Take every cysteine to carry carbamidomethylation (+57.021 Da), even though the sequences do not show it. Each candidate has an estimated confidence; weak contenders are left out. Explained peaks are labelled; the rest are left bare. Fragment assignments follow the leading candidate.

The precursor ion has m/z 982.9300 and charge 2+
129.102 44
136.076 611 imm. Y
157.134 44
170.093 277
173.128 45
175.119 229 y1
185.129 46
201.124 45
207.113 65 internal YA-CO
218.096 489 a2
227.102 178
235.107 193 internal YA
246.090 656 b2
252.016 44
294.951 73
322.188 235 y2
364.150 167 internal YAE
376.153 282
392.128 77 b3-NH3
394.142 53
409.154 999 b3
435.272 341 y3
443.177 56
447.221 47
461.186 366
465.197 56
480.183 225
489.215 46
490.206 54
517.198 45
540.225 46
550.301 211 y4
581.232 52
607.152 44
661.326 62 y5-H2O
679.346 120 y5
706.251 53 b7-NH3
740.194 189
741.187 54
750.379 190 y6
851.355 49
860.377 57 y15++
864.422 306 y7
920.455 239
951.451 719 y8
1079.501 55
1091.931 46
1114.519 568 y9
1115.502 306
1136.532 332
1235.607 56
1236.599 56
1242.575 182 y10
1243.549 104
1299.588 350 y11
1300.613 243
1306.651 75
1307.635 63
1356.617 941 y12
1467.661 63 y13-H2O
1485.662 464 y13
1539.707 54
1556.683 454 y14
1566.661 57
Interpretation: NMYAEGGQYSNAEDIFR
Posterior probability: 99%
Elemental formula: C84H121N23O30S
Protein match: Interferon-induced protein with tetratricopeptide repeats 5 (IFIT5, Q13325)
Location: 346-362
Neutral mass: 1963.845 Da
Order not fixed by the main ion series: N1-M2

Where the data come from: Sample: Homo sapiens. Fragmentation | HCD.